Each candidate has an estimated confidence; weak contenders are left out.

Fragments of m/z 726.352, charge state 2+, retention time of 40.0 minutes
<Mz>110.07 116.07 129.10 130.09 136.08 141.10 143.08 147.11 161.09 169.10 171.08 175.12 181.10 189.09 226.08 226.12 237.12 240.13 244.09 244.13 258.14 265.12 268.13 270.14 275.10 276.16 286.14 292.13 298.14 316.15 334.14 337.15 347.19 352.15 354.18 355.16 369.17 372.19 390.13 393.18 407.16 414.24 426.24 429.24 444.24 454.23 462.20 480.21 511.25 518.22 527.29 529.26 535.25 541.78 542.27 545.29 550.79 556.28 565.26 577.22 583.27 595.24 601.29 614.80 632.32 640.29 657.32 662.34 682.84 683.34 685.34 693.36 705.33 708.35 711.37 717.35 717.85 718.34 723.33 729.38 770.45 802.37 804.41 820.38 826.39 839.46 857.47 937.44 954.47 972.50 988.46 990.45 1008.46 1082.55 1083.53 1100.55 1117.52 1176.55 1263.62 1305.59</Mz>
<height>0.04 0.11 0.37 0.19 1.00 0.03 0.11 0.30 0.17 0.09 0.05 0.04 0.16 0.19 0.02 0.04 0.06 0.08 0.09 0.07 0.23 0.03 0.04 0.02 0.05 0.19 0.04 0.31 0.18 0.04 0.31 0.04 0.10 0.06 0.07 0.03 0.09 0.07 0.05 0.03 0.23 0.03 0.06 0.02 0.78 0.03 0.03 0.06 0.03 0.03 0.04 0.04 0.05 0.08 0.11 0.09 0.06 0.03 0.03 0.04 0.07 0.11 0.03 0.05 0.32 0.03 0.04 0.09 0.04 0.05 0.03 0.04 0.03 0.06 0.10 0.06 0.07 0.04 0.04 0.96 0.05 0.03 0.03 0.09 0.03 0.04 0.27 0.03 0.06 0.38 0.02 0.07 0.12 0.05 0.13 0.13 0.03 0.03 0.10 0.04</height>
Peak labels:
136.08: imm Y
729.38: y(7)
444.24: y(4)
972.50: y(9)
129.10: y(1)-H2O
292.13: int YQ
334.14: b(3)-H2O
147.11: y(1)
857.47: y(8)
258.14: y(2)-H2O
407.16: int YQD
276.16: y(2)
130.09: y(1)-NH3
189.09: b(2)
298.14: int PAE
161.09: a(2)
1100.55: y(10)
1083.53: y(10)-NH3
1008.46: b(9)
542.27: y(10)-NH3 2+
595.24: b(5)
347.19: y(3)
711.37: y(7)-H2O
1263.62: y(11)
820.38: b(7)
545.29: y(5)
244.09: int QD
169.10: int PA
541.78: y(10)-H2O 2+
372.19: int QDK
244.13: int DK
717.85: p-H2O 2+ 13C
990.45: b(9)-H2O
426.24: y(4)-H2O
717.35: p-H2O 2+
352.15: b(3)
550.79: y(10) 2+
480.21: b(4)
237.12: int TY-CO
171.08: b(2)-H2O
683.34: y(12) 2+ 13C
535.25: int YQDK
1082.55: y(10)-H2O
682.84: y(12) 2+
286.14: int PST
527.29: y(5)-H2O
1305.59: b(12)
723.33: b(6)
268.13: int PST-H2O
839.46: y(8)-H2O
577.22: b(5)-H2O
141.10: int PA-CO
802.37: b(7)-H2O
462.20: b(4)-H2O
454.23: int PSTPA
414.24: int KPST
1176.55: b(11)
393.18: int TYQ
705.33: b(6)-H2O
265.12: int TY
270.14: int TPA
429.24: y(8) 2+
ID: STYQDKPSTPAEK [0.99]
Modifications: none
Molecular formula: C62H98N16O24
Monoisotopic mass: 1450.6940 Da
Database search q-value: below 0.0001
Protein match: Calpastatin (Cast, P51125)
Taxon: Mus musculus
Observed mass: 1450.689 Da
Residues the ladder does not order: none

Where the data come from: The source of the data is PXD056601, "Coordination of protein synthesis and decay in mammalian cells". Origin (species): Mus musculus. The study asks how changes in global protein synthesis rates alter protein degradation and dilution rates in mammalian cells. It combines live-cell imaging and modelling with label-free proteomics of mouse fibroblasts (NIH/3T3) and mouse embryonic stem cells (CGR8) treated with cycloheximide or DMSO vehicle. Enzymatic digestion was performed using trypsin. Fragmentation: HCD; instrument: Orbitrap Exploris 480.